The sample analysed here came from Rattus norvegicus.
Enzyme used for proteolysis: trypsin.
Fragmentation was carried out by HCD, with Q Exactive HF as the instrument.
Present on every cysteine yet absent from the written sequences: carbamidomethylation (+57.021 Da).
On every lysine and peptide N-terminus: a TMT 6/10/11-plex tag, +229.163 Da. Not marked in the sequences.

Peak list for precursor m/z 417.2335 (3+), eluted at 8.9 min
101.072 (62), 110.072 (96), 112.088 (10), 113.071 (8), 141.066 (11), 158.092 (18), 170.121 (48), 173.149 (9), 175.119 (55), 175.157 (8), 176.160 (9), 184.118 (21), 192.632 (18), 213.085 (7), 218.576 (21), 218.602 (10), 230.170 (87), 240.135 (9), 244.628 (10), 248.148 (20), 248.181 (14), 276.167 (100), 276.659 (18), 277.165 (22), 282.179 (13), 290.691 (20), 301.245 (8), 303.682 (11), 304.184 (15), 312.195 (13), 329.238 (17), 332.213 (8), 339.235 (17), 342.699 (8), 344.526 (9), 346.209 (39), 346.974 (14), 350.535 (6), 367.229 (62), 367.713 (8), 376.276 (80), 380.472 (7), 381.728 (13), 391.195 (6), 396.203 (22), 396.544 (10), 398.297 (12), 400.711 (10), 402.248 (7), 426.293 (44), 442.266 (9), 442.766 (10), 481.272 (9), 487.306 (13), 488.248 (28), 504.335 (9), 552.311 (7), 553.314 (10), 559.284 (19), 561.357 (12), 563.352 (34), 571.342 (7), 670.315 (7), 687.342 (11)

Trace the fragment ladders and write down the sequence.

The precursor's neutral mass is 1248.679 Da, given m/z 417.2335 and charge 3+.

y series | from C-terminus | start H2O + H+ (19.018):
y1 175.119: +156.101 = R
y2 276.167: +101.048 = T
y3 391.195: +115.028 = D
y4 488.248: +97.053 = P
y5 559.284: +71.036 = A
y6 687.342: +128.058 = Q
What remains between the final y ion and the whole peptide (MH+)? 562.34 = residues left unassigned

In the b series, reading runs from the N-terminus and begins at a proton (1.007):
b2 426.293: +425.286 = maybe P + V, after taking off the terminal +229.16; order not shown
b3 563.352: +137.059 = H

These singly charged ions give only part of the sequence: [gap 425.286]HQAPDTR.

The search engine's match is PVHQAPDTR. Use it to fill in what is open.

The gap of 425.286 is [+229.1629]-PV, calculated 425.284.
The peptide's calculated mass is 1248.678 Da.

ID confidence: 0.99
Fragment assignments: 101.072: immonium Q; 110.072: immonium H; 112.088: immonium R-NH3; 158.092: y1-NH3; 175.119: y1; 230.170: whole tag; 244.628: y4++; 276.167: y2; 282.179: b3++; 346.209: b4++; 381.728: b5++; 391.195: y3; 398.297: a2; 426.293: b2; 488.248: y4; 559.284: y5; 563.352: b3; 670.315: y6-NH3; 687.342: y6